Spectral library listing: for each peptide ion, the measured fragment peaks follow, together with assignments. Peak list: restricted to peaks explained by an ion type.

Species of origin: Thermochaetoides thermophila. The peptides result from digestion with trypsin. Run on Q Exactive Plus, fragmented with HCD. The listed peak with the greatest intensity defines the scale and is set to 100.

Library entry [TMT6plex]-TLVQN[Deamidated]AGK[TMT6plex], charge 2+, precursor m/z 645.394
230.170 65 intact tag
331.217 25 b1+
376.275 41 y1+
416.305 7 a2+
433.296 19 y2+
444.301 36 b2+
487.307 7 y3-NH3+
504.333 100 y3+
543.371 38 b3+
619.360 37 y4+
636.390 16 precursor-H2O++
636.886 19 precursor-NH3++
671.430 27 b4+
730.392 12 y5-NH3+
747.420 37 y5+
786.455 75 b5+
846.487 24 y6+
857.494 9 b6+
959.571 14 y7+
Est. probability: 99%

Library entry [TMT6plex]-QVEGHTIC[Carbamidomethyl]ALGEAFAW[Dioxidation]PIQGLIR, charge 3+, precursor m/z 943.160
110.071 27 imm. H
120.080 17 imm. F
175.119 21 y1+
211.144 15 int. PI
230.169 30 intact tag
358.229 13 b1+
390.712 40 b5++
432.231 71 b6-H2O++
441.236 91 b6++
488.773 32 b7-H2O++
497.779 31 b7++
577.793 100 b8++
586.339 15 b3+
613.312 73 b9++
643.359 31 b4+
669.855 29 b10++
698.366 32 b11++
762.887 49 b12++
780.420 31 b5+
796.502 91 y7+
798.404 34 b13++
881.467 32 b6+
994.551 27 b7+
997.545 58 y8-NH3+
1014.571 32 y8+
1085.608 54 y9+
1225.613 16 b9+
1232.675 65 y10+
1303.713 54 y11+
1432.751 14 y12+
1489.778 52 y13+
1602.865 13 y14+
Est. probability: 90%

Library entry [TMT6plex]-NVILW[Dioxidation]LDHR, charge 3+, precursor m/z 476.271
110.071 7 imm. H
156.592 4 y2++
175.118 18 y1+
214.106 3 y3++
230.170 7 intact tag
270.647 2 y4++
294.167 5 y2-H2O+
295.150 5 y2-NH3+
312.177 84 y2+
316.217 3 a1+
344.212 37 b1+
371.167 4 y5-NH3++
410.176 2 y3-NH3+
415.286 24 a2+
427.204 13 y3+
443.280 100 b2+
528.371 4 a3+
540.287 19 y4+
556.364 51 b3+
669.448 17 b4+
740.346 3 y5-H2O+
741.331 16 y5-NH3+
758.357 22 y5+
853.430 3 y6-H2O+
854.415 3 y6-NH3+
859.518 3 a5+
871.440 34 y6+
887.518 6 b5+
Est. probability: 90%

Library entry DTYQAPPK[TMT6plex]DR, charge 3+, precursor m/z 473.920
136.075 91 imm. Y
172.108 4 int. QA-CO
175.119 30 y1+
189.087 30 a2+
199.071 6 b2-H2O+
200.103 3 int. QA
217.081 12 b2+
230.170 5 intact tag
292.128 19 int. YQ
362.134 9 b3-H2O+
363.165 3 int. YQA
372.731 13 y4++
412.252 9 y5-H2O++
412.745 11 y5-NH3++
421.257 84 y5++
447.770 4 y6-H2O++
448.266 4 y6-NH3++
456.776 100 y6++
511.799 14 y7-H2O++
512.293 56 y7-NH3++
520.805 50 y7++
570.343 3 int. PK[TMT6plex]D
602.337 58 y8++
667.398 16 int. PPK[TMT6plex]D
727.430 6 y4-NH3+
744.456 9 y4+
824.483 5 y5-NH3+
841.508 17 y5+
912.545 7 y6+
Est. probability: 99%